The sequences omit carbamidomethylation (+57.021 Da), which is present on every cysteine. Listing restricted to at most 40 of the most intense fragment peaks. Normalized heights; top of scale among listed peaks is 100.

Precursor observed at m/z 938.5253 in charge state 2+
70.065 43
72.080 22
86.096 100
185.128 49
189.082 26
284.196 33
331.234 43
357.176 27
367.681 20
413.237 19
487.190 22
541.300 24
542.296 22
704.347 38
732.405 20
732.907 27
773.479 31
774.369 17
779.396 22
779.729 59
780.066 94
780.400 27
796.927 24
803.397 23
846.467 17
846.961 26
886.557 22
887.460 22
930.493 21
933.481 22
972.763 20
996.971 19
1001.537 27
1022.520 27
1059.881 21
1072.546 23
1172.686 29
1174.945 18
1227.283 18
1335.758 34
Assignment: AIVEQYGQTIIESLLAK (0.99)
Mods: none; Molecular formula: C85H142N20O27; Theoretical neutral mass: 1875.0353 Da; Mass error: +0.4 ppm; Bonds covered: 8 of 16; From protein: Aspartic proteinase (L484_008067, W9RRG4); Measured neutral mass: 1875.036 Da; Order taken from the database: A1-I2, G7-T9, I11-L14, L15-K17
Fragment assignments: 72.080 Imm-V, 86.096 Imm-L/I, 185.128 b2, 284.196 b3, 331.234 y3, 357.176 internal VEQ, 413.237 b4, 541.300 b5, 732.405 y13 2+, 732.907 y13 2+ M+1, 773.479 y7, 796.927 y14 2+, 846.467 y15 2+, 846.961 y15 2+ M+1, 886.557 y8, 1172.686 y11, 1335.758 y12

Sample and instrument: Taxonomy: Morus alba. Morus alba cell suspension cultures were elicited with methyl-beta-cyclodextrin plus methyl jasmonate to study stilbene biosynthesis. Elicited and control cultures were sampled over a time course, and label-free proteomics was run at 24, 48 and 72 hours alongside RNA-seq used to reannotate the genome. Conditions of this sample: material: suspension culture cells; extract: total protein, phenol extraction, tryptic digest. Digestion of the proteins employed trypsin. The fragmentation method was CID, and the measurements were made on 6550 iFunnel Q-TOF LC/MS.